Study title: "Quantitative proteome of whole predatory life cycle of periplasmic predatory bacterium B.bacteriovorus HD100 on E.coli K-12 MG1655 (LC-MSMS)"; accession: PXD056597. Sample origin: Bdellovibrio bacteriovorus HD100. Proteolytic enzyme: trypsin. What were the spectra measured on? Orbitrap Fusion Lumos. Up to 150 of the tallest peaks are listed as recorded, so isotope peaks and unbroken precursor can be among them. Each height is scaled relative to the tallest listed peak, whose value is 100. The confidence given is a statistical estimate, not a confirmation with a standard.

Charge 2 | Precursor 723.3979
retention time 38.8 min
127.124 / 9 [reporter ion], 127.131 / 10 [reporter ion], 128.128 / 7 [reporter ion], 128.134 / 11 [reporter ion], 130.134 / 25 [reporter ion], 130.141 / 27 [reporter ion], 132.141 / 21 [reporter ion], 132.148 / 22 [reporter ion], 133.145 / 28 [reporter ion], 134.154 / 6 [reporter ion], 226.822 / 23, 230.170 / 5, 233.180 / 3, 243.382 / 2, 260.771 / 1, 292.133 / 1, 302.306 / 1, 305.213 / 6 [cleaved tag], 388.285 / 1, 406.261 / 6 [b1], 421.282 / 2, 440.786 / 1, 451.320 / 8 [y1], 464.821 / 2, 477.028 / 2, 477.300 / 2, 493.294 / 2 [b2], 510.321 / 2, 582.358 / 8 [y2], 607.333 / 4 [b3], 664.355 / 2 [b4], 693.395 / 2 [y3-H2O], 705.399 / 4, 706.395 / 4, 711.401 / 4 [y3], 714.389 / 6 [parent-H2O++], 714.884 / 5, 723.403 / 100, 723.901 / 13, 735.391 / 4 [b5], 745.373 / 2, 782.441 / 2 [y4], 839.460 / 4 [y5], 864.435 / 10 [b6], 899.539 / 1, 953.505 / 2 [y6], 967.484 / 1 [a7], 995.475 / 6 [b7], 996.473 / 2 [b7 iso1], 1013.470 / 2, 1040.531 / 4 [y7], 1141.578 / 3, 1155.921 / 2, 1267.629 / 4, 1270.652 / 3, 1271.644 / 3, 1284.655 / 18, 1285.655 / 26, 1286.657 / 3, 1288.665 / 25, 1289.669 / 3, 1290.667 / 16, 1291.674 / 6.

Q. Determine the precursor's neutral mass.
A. 1444.781 Da; that is (m/z − 1.00728) times 2.

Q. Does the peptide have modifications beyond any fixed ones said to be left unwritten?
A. Yes. Present: a TMTpro tag on the N-terminus and a TMTpro tag on K8.

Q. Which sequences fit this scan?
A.
#1 [TMTpro]-TSNGAEMK[TMTpro]	99%

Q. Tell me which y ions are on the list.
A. y1, y2, y3, y4, y5, y6 and y7.

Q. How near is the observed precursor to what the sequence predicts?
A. Calculated m/z: 723.3993; error: -2.0 ppm.